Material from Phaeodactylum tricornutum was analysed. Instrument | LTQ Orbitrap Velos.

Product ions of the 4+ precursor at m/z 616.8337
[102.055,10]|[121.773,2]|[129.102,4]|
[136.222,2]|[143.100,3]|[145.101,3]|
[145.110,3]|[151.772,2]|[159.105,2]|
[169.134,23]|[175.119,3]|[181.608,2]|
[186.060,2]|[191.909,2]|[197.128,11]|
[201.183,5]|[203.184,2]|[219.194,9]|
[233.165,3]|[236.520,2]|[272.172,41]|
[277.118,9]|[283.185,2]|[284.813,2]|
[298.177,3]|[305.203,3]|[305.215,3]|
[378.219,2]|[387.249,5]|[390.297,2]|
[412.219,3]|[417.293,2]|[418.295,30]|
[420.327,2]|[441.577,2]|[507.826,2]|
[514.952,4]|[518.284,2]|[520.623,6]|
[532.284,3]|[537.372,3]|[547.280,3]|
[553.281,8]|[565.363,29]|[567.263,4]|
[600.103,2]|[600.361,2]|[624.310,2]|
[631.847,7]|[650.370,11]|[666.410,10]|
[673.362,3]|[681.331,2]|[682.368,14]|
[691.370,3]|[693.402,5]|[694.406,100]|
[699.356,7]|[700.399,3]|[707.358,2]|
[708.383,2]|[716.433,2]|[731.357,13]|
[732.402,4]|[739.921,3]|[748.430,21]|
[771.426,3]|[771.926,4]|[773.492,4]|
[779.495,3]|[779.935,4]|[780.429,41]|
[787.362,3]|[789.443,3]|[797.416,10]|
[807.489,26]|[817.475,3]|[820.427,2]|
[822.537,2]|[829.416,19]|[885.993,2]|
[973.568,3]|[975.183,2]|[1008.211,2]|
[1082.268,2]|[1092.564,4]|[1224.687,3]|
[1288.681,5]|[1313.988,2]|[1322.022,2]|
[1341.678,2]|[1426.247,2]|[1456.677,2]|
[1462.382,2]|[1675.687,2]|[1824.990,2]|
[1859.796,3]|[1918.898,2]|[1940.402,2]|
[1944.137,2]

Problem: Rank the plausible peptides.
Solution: [+304.2054]-LFELPVTNLM[+15.9949]DK[+304.2054]S[+79.9663]PR (confident)

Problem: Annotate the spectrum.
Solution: y1 at 175.119, y2 at 272.172, y6^2 at 567.263, y9^2 at 731.357, y11^2 at 829.416, y11^3 at 553.281, b1 at 418.295, b2 at 565.363, b3 at 694.406, b4 at 807.489, y4-H3PO4 at 773.492, y4-H3PO4^2 at 387.249, y6-H3PO4^2 at 518.284, y8-H3PO4^2 at 631.847, y9-H3PO4^2 at 682.368, y9-CH4SO^2 at 699.356, y11-H3PO4^2 at 780.429, y11-CH4SO^2 at 797.416, a1 at 390.297, a2 at 537.372, a3 at 666.410, a4 at 779.495, internal-PV-CO at 169.134, internal-PV at 197.128, internal-FE at 277.118, internal-PVT at 298.177, internal-PVTN at 412.219, immonium E at 102.055, tag ion at 305.215

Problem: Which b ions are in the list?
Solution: b1, b2, b3 and b4.

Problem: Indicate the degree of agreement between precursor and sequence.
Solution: Compared with the calculated m/z (616.8337), the error amounts to 0.0 ppm.

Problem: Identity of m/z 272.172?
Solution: mz=272.172; ion=y2; description=the last 2 residues (PR), charge 1+

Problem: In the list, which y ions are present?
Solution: y1, y2, y6, y9 and y11.